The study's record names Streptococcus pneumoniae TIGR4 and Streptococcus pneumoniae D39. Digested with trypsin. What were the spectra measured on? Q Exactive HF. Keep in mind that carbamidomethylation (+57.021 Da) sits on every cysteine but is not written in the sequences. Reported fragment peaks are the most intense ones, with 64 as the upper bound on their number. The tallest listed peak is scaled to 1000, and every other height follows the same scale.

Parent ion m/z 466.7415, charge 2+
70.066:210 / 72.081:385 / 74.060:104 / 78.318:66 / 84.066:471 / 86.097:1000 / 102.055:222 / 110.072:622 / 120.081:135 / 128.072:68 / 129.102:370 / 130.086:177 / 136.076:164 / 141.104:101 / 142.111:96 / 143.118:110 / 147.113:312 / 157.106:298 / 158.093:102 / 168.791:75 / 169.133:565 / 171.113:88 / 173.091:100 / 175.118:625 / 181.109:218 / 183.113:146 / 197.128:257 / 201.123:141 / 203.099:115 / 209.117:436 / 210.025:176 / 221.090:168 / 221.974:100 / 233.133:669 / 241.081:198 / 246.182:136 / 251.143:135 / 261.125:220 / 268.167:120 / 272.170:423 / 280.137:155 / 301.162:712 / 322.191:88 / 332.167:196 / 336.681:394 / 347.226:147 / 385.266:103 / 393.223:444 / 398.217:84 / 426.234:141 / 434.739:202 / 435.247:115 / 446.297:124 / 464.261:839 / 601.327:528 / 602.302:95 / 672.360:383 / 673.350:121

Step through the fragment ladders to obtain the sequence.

The precursor at m/z 466.7415, charge 2+, has a neutral mass of 931.468 Da.

Starting from water plus a proton (19.018), the y series reads from the C-terminus:
y1 175.118: +156.100 = R
y2 322.191: +147.073 = F
y3 393.223: +71.032 = A
y4 464.261: +71.038 = A
y5 601.327: +137.066 = H
y6 672.360: +71.033 = A
Gap between the last y ion and the whole peptide (MH+): 260.12 = possibly L/I + M(+15.99), or P + Y

b-ion ladder, read starting at the N-terminus, from a single proton (1.007):
b2 261.125: +260.118 = possibly L/I + M(+15.99), or P + Y
b3 332.167: +71.042 = A

What the steps support is [gap 260.118]AHAAFR; they leave the rest open.

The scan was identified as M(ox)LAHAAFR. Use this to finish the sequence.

M(ox)L accounts for the 260.118 gap (calc. 260.119).
The whole peptide comes to 931.470 Da, against 931.468 measured.

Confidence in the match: very strong, 99%
Labelled peaks: imm. L/I (86.097), imm. H (110.072), imm. F (120.081), y1-NH3 (158.093), y1 (175.118), b2-CH4SO (197.128), a2 (233.133), b2 (261.125), b3-CH4SO (268.167), int(AHA) (280.137), y5 2+ (301.162), y2 (322.191), b3 (332.167), y6 2+ (336.681), y3 (393.223), prec-CH4SO 2+ (434.739), y4 (464.261), y5 (601.327), y6 (672.360)